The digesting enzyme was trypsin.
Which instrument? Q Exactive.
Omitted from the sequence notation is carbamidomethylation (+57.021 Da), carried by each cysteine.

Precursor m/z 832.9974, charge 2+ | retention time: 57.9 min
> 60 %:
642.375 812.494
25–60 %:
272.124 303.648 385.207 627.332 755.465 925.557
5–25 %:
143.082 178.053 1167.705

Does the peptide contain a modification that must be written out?
Negative.

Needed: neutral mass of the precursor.
1663.980 Da, obtained as 2 × (m/z − 1.00728).

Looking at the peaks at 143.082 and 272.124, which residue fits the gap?
With a residue mass of 129.043, glutamate (E) matches the gap of 129.042.

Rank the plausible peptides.
AAELLEIIGLPVELGK
Estimated confidence: confident, 99%

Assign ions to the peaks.
812.494 → y8
642.375 → y6
925.557 → y9
385.207 → b4
627.332 → b6
755.465 → y7
272.124 → b3
1167.705 → y11
143.082 → b2

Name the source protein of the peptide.
ABC-type quaternary amine transporter (RAM_40905, A0A9R0UDB6), residues 116 to 131.

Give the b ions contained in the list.
b2, b3, b4 and b6.

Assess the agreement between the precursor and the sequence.
The error is +2.5 ppm, given a calculated m/z of 832.9953.

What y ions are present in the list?
y6, y7, y8, y9 and y11.